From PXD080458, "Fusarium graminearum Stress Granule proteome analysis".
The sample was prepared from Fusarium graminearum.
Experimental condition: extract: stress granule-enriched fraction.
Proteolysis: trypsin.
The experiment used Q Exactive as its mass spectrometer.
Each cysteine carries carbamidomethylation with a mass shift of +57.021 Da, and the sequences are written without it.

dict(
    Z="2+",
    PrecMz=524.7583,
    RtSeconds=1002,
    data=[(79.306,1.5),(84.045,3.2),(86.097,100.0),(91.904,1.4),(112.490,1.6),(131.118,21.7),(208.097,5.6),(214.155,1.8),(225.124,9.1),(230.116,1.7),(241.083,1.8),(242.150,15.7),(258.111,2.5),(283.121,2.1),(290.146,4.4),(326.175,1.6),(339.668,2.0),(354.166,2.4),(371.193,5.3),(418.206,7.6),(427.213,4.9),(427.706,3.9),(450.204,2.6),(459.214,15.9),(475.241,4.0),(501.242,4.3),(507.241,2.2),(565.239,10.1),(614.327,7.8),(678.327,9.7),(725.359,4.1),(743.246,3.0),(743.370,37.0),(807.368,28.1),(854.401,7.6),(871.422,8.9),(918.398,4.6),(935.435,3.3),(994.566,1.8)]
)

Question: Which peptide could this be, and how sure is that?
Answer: IQEIM[Oxidation]QRD
Chance of being right: 0.99

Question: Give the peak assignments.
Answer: 84.045 = Imm-E-H2O, 86.097 = Imm-L/I, 214.155 = a2, 225.124 = b2-NH3, 230.116 = QE-CO internal, 242.150 = b2, 258.111 = QE internal, 283.121 = y4²⁺, 290.146 = y2, 339.668 = y5²⁺, 354.166 = b3-NH3, 371.193 = b3, 418.206 = y3, 459.214 = y7-H2O²⁺, 501.242 = y4-CH4SO, 565.239 = y4, 614.327 = y5-CH4SO, 678.327 = y5, 743.370 = y6-CH4SO, 807.368 = y6, 918.398 = y7-NH3, 935.435 = y7

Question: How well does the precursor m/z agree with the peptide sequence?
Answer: The expected m/z is 524.7582, making the error +0.1 ppm.

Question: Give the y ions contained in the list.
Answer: y2, y3, y4, y5, y6 and y7.

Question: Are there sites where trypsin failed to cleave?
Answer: 1 in total, after R7.

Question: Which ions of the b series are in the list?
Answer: b2 and b3.